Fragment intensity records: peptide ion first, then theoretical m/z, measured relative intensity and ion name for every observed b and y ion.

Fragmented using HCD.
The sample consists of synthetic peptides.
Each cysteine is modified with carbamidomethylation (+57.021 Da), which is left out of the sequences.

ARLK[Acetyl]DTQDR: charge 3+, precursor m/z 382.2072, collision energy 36
  175.119(100) "y1"
  228.146(58) "b2"
  256.171(1) "b4^2"
  290.146(49) "y2"
  341.230(18) "b3"
  418.204(52) "y3"
  511.335(35) "b4"
  519.252(41) "y4"
  626.362(39) "b5"
  634.279(26) "y5"
  804.385(1) "y6"

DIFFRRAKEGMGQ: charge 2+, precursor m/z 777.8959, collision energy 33
  147.076(100) "y1"
  204.098(53) "y2"
  229.118(93) "b2"
  335.138(6) "y3"
  376.187(15) "b3"
  516.772(10) "y9^2"
  517.798(20) "b8^2"
  521.202(4) "y5"
  582.320(21) "b9^2"
  590.306(11) "y10^2"
  610.830(6) "b10^2"
  649.297(10) "y6"
  663.840(6) "y11^2"
  679.356(7) "b5"
  704.861(20) "b12^2"
  720.382(82) "y12^2"

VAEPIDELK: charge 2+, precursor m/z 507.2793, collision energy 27
  147.113(4) "y1"
  171.113(87) "b2"
  260.197(7) "y2"
  300.155(23) "b3"
  309.179(2) "y5^2"
  357.705(28) "y6^2"
  389.239(5) "y3"
  422.227(3) "y7^2"
  504.266(20) "y4"
  617.350(7) "y5"
  714.403(100) "y6"
  843.446(33) "y7"
  914.483(24) "y8"

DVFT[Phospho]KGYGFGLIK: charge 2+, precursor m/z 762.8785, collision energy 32
  147.113(43) "y1"
  215.103(38) "b2"
  260.197(40) "y2"
  362.171(9) "b3"
  373.281(5) "y3"
  430.302(15) "y4"
  491.790(11) "y9^2"
  576.742(2) "b10^2"
  577.371(6) "y5"
  634.392(20) "y6"
  655.831(2) "y11^2"
  728.302(3) "b6"
  797.456(18) "y7"
  854.477(100) "y8"
  982.572(31) "y9"
  1152.476(6) "b10"
  1265.560(5) "b11"

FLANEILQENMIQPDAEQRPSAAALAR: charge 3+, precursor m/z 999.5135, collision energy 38
  175.119(80) "y1"
  246.156(7) "y2"
  261.160(43) "b2"
  332.197(9) "b3"
  359.240(6) "y3"
  430.277(5) "y4"
  446.240(5) "b4"
  501.314(8) "y5"
  520.802(37) "y10^2"
  572.352(7) "y6"
  575.282(9) "b5"
  585.323(6) "y11^2"
  620.841(100) "y12^2"
  659.383(5) "y7"
  678.355(6) "y13^2"
  688.366(3) "b6"
  726.881(31) "y14^2"
  756.436(66) "y8"
  790.911(9) "y15^2"
  847.453(14) "y16^2"
  912.973(10) "y17^2"
  969.994(19) "y18^2"
  1034.516(13) "y19^2"
  1098.545(12) "y20^2"
  1155.087(15) "y21^2"
  1211.629(8) "y22^2"
  1240.676(5) "y12"
  1368.690(2) "y25^2"
  1452.755(2) "y14"

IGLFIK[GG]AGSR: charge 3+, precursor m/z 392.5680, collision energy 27
  171.113(17) "b2"
  175.119(6) "y1"
  262.151(5) "y2"
  284.197(19) "b3"
  316.677(22) "y5^2"
  319.172(47) "y3"
  373.219(18) "y6^2"
  390.210(100) "y4"
  431.265(19) "b4"
  446.754(20) "y7^2"
  503.296(14) "y8^2"
  531.806(6) "y9^2"
  544.349(3) "b5"
  632.347(55) "y5"
  745.432(27) "y6"
  892.500(16) "y7"

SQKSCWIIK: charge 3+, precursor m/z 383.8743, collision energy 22
  147.113(34) "y1"
  187.144(2) "y3^2"
  216.098(17) "b2"
  260.197(30) "y2"
  280.184(3) "y4^2"
  296.131(2) "b5^2"
  360.199(2) "y5^2"
  373.281(32) "y3"
  389.171(9) "b6^2"
  403.715(2) "y6^2"
  431.225(1) "b4"
  445.713(3) "b7^2"
  467.763(100) "y7^2"
  531.792(13) "y8^2"
  559.360(16) "y4"
  591.255(7) "b5"
  719.391(3) "y5"
  777.335(7) "b6"
  806.423(11) "y6"
  890.419(5) "b7"